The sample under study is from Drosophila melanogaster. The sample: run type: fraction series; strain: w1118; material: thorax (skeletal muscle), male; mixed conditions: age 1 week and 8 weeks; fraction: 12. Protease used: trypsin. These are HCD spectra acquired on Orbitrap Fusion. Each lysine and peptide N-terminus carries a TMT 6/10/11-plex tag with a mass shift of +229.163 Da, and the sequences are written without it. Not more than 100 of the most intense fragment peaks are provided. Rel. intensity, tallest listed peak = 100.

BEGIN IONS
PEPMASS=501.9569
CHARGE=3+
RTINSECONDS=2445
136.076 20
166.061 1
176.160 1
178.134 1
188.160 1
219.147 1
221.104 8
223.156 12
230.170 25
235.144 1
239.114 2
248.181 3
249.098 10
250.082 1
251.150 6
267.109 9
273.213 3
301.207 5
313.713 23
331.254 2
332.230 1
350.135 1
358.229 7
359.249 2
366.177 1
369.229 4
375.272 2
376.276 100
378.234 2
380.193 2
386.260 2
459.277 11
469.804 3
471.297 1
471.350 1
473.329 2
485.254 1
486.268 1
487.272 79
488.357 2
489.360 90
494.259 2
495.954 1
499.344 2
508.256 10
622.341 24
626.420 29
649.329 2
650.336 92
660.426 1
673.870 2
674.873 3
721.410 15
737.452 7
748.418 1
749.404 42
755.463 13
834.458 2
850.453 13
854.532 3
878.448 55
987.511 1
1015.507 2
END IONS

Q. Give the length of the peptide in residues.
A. 9 amino acid residues.

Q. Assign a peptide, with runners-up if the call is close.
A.
  AGEYVEHIK (confidence 99%)

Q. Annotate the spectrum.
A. 376.28 [y1] | 650.34 [b4] | 489.36 [y2] | 487.27 [b3] | 878.45 [b6] | 749.40 [b5] | 626.42 [y3] | 230.17 [tag ion] | 622.34 [a4] | 313.71 [y3²⁺] | 136.08 [Y immonium] | 721.41 [a5] | 755.46 [y4] | 850.45 [a6] | 223.16 [HI-CO internal] | 459.28 [a3] | 249.10 [EH-H2O internal] | 508.26 [b7²⁺] | 267.11 [EH internal] | 358.23 [b2] | 737.45 [y4-H2O] | 251.15 [HI internal] | 301.21 [b1] | 369.23 [y4-H2O²⁺] | 273.21 [a1] | 854.53 [y5] | 359.25 [y1-NH3] | 378.23 [y4²⁺] | 1015.51 [b7] | 239.11 [EH-CO internal] | 380.19 [EHI internal] | 366.18 [VEH internal] | 495.95 [precursor-H2O³⁺] | 350.14 [GEY internal] | 987.51 [a7] | 471.35 [y2-H2O]